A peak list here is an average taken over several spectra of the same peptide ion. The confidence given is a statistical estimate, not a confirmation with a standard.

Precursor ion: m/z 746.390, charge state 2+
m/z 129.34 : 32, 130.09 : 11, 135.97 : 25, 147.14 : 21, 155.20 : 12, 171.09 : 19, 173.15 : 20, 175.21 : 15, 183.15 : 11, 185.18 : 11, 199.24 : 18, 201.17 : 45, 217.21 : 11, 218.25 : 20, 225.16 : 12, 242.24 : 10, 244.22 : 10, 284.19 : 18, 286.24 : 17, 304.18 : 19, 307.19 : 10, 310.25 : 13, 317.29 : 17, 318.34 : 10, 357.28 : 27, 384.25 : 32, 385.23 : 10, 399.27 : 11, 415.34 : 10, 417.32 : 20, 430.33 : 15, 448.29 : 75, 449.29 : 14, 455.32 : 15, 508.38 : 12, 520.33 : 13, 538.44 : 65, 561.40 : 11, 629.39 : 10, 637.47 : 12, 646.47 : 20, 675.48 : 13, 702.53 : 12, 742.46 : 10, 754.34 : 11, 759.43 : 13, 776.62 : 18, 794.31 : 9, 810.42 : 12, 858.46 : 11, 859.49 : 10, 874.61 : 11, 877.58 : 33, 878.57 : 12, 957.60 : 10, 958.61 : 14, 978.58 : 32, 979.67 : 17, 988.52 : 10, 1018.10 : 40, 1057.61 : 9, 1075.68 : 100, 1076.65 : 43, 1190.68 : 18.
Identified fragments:
- 1075.68: y10
- 538.44: y10++
- 201.17: b2
- 1076.65: y10 iso1
- 877.58: y8
- 978.58: y9
- 147.14: y1
- 218.25: y2
- 173.15: a2
- 646.47: y12++
- 417.32: b4
- 776.62: y7
- 284.19: b3-H2O
- 1190.68: y11
- 979.67: y9 iso1
- 317.29: y3
- 430.33: y4
- 675.48: y6
- 878.57: y8 iso1
- 561.40: y5
- 399.27: b4-H2O
- 183.15: b2-H2O
- 1057.61: y10-H2O
Assignment: LSTDPTTTNMLVAK
How sure: high
Modifications: none
Residues the ladder does not order: L1-S2

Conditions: The sample under study is from Zea mays. Peptides were fragmented with HCD. Low-resolution MS/MS; allow 0.5 m/z on fragment masses.